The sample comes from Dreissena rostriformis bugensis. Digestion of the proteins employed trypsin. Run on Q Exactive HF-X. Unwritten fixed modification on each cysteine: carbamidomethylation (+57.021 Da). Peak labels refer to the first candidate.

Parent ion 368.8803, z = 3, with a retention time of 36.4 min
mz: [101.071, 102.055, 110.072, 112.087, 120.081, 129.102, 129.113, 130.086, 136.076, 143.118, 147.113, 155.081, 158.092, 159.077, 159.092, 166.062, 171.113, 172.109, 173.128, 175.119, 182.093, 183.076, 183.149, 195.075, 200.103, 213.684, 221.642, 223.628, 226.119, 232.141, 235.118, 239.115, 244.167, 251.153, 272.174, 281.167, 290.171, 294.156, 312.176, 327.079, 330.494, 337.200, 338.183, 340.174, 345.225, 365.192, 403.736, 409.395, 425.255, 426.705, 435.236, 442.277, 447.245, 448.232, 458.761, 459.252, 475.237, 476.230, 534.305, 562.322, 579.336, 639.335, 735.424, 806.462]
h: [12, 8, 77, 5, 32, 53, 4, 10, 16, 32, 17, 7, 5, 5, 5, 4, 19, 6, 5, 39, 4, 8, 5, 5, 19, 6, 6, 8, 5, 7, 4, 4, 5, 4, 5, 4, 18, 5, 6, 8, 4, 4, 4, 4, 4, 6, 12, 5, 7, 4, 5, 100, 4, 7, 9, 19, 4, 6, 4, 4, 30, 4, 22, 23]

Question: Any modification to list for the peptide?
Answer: No modifications to list.

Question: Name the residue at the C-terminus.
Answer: It is arginine (R).

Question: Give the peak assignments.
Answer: 175.119 is y1 +R; 232.141 is y2 +G; 345.225 is y3 +L; 442.277 is y4 +P; 221.642 is y4++; 579.336 is y5 +H; 290.171 is y5++; 735.424 is y7 +GV; 806.462 is y8 +A; 403.736 is y8++; 171.113 is b2 +VA; 158.092 is y1-NH3; 425.255 is y4-NH3; 459.252 is y9-NH3++; 143.118 is a2; 172.109 is internal-AQ-CO; 200.103 is internal-AQ; 235.118 is internal-HP; 294.156 is internal-GVH; 365.192 is internal-AGVH; 101.071 is imm(Q); 110.072 is imm(H); 112.087 is imm(R-NH3); 129.113 is imm(R)

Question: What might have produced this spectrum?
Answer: VAQAGVHPLGR 99%

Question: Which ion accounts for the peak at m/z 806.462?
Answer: m/z 806.462 is y8: the last 8 residues (AGVHPLGR), charge 1+.